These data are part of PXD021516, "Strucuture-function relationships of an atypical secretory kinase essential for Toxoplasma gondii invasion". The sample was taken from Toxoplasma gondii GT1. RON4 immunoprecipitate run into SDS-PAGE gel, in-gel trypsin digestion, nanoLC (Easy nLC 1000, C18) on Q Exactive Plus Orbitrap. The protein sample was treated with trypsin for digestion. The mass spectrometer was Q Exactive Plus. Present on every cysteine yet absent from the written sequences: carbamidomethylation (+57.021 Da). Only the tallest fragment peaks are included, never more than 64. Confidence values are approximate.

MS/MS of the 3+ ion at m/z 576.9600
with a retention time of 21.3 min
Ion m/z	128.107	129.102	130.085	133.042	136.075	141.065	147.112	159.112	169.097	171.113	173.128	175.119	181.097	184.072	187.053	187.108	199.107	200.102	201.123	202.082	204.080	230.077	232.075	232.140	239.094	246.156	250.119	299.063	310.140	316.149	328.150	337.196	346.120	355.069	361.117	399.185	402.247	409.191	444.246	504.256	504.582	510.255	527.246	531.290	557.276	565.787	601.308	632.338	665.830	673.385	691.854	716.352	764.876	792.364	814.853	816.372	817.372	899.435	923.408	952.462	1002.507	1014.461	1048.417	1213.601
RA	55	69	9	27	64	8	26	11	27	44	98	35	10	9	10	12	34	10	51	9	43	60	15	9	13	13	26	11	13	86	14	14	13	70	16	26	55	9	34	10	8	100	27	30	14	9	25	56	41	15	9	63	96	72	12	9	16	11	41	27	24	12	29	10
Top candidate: VTPTEAQAEETKKPAE - 0.99
Calculated monoisotopic mass: 1727.8578 Da
Bond coverage: 9 of 15
From protein: S15 sporozoite-expressed protein (TGGT1_202390, S7WAF1)
Protein's organism: Toxoplasma gondii
Fragment matches: 173.128 (a2); 201.123 (b2); 310.140 (internal PTE-H2O); 316.149 (y3); 328.150 (internal PTE); 337.196 (y6^2+); 399.185 (internal PTEA); 444.246 (y4); 510.255 (b5-H2O); 527.246 (internal PTEAQ); 557.276 (y10-NH3^2+); 565.787 (y10^2+); 601.308 (y11^2+); 665.830 (y12^2+); 673.385 (y6); 716.352 (y13^2+); 764.876 (y14^2+); 1002.507 (y9)